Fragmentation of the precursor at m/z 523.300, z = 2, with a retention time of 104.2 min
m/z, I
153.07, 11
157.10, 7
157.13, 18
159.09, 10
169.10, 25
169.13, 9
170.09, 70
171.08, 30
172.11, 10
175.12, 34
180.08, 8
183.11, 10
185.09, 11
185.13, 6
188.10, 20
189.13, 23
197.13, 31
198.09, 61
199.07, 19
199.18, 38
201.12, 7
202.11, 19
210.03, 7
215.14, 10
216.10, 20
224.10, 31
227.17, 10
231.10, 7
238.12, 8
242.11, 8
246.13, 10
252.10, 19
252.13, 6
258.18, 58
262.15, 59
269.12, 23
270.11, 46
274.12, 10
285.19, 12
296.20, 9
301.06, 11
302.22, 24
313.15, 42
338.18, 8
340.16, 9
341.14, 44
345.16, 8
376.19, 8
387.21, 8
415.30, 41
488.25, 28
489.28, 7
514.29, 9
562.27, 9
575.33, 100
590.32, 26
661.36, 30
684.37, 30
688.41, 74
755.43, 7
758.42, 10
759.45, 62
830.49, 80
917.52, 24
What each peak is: 189.13 -> y1, 302.22 -> y2, 415.30 -> y3, 575.33 -> y4, 688.41 -> y5, 759.45 -> y6, 830.49 -> y7, 917.52 -> y8, 216.10 -> b2, 172.11 -> y1-NH3, 285.19 -> y2-NH3, 198.09 -> b2-H2O, 199.07 -> b2-NH3, 269.12 -> b3-H2O, 270.11 -> b3-NH3, 340.16 -> b4-H2O, 341.14 -> b4-NH3, 188.10 -> a2, 514.29 -> prec-H2O(2+), 157.13 -> int(AL-CO), 185.13 -> int(AL), 199.18 -> int(LL-CO), 227.17 -> int(LL), 246.13 -> int(LC(cam)-CO), 274.12 -> int(LC(cam)), 345.16 -> int(ALC(cam)), 387.21 -> int(LC(cam)L)
Leading candidate: QSAALC(cam)LLR(me)
Confidence: 90%
Intensity explained: 53%
Backbone bonds with an ion: 8 of 8

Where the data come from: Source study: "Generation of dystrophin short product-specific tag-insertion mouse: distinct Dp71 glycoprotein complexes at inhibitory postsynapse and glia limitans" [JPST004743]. This one is from Mus musculus. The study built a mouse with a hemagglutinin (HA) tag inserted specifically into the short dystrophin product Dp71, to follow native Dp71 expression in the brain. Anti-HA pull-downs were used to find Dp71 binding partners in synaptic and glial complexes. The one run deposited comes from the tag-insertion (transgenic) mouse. The protein sample was treated with trypsin for digestion. Spectra were recorded on Q Exactive using HCD fragmentation.